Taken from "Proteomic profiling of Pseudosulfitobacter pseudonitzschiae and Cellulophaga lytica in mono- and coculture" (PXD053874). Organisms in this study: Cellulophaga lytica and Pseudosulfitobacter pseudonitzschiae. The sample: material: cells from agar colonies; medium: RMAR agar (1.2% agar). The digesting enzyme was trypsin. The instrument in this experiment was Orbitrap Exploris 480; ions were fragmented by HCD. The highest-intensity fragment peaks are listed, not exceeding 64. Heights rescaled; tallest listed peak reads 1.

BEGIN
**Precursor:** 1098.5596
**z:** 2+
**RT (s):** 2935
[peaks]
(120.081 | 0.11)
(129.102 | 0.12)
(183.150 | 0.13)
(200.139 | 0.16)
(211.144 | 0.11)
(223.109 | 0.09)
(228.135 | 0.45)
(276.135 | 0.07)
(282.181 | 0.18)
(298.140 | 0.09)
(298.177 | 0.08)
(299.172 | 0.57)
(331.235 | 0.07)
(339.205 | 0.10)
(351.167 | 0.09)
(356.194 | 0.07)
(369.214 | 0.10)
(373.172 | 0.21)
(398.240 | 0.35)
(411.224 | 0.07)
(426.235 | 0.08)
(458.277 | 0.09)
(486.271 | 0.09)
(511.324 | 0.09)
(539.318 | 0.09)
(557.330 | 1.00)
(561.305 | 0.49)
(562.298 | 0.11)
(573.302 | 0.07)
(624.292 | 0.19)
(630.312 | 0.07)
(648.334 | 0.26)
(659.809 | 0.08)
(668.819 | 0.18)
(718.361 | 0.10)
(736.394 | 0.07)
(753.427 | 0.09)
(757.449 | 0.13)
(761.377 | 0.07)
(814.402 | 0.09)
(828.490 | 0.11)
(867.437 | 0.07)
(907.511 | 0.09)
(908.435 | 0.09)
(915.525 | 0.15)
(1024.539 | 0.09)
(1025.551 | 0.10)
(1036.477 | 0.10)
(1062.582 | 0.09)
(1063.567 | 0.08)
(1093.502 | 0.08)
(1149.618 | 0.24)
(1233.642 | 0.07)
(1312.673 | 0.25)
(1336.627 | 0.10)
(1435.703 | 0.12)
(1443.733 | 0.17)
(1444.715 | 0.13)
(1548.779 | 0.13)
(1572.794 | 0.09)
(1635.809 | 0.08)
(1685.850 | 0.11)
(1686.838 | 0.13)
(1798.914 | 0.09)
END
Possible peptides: {"DGSLKEMFGAGTAAVISPIAGFG": 0.99}
Elemental formula: C98H154N24O31S
Calculated monoisotopic mass: 2195.0933 Da
Precursor mass error: +5.2 ppm
Cleavages seen: 11 of 22
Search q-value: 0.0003
Source protein: Branched-chain-amino-acid aminotransferase (Celly_0337, F0RHR3)
Location: 291-313
Neutral mass: 2195.105 Da
Order not fixed by the main ion series: D1-L4, K5-E6, M7-F8, G9-A10, T12-A14, P18-I19, A20-G21, F22-G23
Fragment assignments: 120.081 = immonium F; 223.109 = y_2; 276.135 = internal FGA; 282.181 = internal PIA; 298.177 = internal ISP; 339.205 = internal PIAG; 351.167 = y_4; 369.214 = internal SPIA; 373.172 = b_4; 486.271 = internal PIAGF; 561.305 = y_6; 624.292 = b_13-H2O++; 630.312 = b_6; 648.334 = y_7; 659.809 = b_14-H2O++; 668.819 = b_14++; 718.361 = b_15++; 908.435 = b_8; 1036.477 = b_10; 1093.502 = b_11; 1336.627 = b_14; 1435.703 = b_15; 1548.779 = b_16; 1635.809 = b_17